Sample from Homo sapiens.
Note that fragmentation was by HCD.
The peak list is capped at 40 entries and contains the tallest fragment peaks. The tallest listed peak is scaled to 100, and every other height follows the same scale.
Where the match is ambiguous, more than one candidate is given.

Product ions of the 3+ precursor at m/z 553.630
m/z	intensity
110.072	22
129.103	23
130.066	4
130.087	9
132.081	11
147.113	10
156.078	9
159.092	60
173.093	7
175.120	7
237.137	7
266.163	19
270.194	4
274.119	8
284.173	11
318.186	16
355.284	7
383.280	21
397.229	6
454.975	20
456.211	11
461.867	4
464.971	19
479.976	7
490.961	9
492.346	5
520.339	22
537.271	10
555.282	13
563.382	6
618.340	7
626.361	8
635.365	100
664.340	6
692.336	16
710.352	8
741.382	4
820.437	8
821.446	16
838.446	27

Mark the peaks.
  147.113 y1 +K
  284.173 y2 +H
  626.361 y5 +DKV
  838.446 y7 +PD
  270.194 b2 +RI
  383.280 b3 +L
  520.339 b4 +H
  635.365 b5 +D
  318.186 b5^2+
  821.446 b6 +W
  129.103 y1-18
  130.087 y1-17
  266.163 y2-18
  820.437 y7-18
  618.340 b5-17
  355.284 a3
  492.346 a4
  237.137 int VH
  456.211 int PDDK
  555.282 int PDDKV
  692.336 int PDDKVH
  110.072 immonium H
  159.092 immonium W

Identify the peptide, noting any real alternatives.
1. RILHDWPDDKVHK (confidence 99%)

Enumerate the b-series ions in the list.
b2, b3, b4, b5 and b6.

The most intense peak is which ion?
m/z 635.365 corresponds to b5, i.e. the first 5 residues (RILHD), charge 1+.